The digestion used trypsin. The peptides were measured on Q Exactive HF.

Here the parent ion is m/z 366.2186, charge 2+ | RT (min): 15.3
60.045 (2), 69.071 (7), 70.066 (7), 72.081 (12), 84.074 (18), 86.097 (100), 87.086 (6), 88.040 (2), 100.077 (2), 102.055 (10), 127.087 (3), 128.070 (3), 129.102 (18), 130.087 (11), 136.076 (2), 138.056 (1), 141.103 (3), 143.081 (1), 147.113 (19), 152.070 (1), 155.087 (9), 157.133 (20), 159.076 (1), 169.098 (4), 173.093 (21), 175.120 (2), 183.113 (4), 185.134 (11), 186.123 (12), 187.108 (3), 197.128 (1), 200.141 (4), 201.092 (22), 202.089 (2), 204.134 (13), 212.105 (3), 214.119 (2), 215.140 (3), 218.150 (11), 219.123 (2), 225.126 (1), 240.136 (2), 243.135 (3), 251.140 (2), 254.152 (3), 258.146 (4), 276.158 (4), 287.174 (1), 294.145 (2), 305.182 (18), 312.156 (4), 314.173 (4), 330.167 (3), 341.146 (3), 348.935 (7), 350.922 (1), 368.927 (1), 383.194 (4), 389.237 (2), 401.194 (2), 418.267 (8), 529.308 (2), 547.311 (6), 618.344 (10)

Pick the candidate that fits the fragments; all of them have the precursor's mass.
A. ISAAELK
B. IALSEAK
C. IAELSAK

C
b and y ions matched to peaks: 3 for A, 4 for B and 7 for C.

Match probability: 99%
Explained peaks:
- imm S, 60.045
- imm L/I, 86.097
- imm E, 102.055
- y1-18, 129.102
- y1-17, 130.087
- y1, 147.113
- a2, 157.133
- internal SA, 159.076
- y2-18, 200.141
- internal EL-28, 215.140
- y2, 218.150
- internal EL-18, 225.126
- internal EL, 243.135
- y3-18, 287.174
- y3, 305.182
- internal ELS-18, 312.156
- b3, 314.173
- internal ELS, 330.167
- y4, 418.267
- y5, 547.311
- y6, 618.344